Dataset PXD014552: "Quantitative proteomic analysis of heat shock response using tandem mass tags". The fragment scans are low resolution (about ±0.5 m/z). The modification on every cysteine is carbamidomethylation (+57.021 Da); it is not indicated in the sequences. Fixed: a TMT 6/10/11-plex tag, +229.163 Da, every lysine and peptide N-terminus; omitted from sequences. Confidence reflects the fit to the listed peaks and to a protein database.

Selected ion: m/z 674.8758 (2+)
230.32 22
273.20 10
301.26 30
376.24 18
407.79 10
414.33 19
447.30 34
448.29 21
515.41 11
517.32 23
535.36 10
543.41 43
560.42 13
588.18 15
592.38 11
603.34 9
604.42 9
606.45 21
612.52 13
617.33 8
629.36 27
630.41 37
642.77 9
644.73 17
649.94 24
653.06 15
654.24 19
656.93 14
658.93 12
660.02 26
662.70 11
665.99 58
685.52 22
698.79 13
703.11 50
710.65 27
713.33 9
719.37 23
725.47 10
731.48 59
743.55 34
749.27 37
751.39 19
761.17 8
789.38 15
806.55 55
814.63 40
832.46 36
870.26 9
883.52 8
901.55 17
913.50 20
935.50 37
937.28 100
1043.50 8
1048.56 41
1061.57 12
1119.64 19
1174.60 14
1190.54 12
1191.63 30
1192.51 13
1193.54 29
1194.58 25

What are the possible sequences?
ALESLASCLR [firm, 99%]

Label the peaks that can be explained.
665.99 [prec-H2O++]; 806.55 [y7]; 543.41 [b3]; 1048.56 [y9]; 814.63 [b6]; 630.41 [b4]; 935.50 [y8]; 743.55 [b5]; 301.26 [b1]; 719.37 [y6]; 517.32 [y4-H2O]; 448.29 [y3]; 606.45 [y5]; 414.33 [b2]; 901.55 [b7]; 1174.60 [b9]; 1061.57 [b8]; 515.41 [a3]; 725.47 [b5-H2O]; 273.20 [a1]; 535.36 [y4]; 883.52 [b7-H2O]; 1043.50 [b8-H2O]

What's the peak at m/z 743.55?
Ion b5 is the peak at m/z 743.55: the first 5 residues (ALESL), charge 1+.

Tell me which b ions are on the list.
b1, b2, b3, b4, b5, b6, b7, b8 and b9.

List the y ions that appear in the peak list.
y3, y4, y5, y6, y7, y8 and y9.

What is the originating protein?
Ribonucleases P/MRP protein subunit POP1 (POP1, P41812), residues 408 to 417.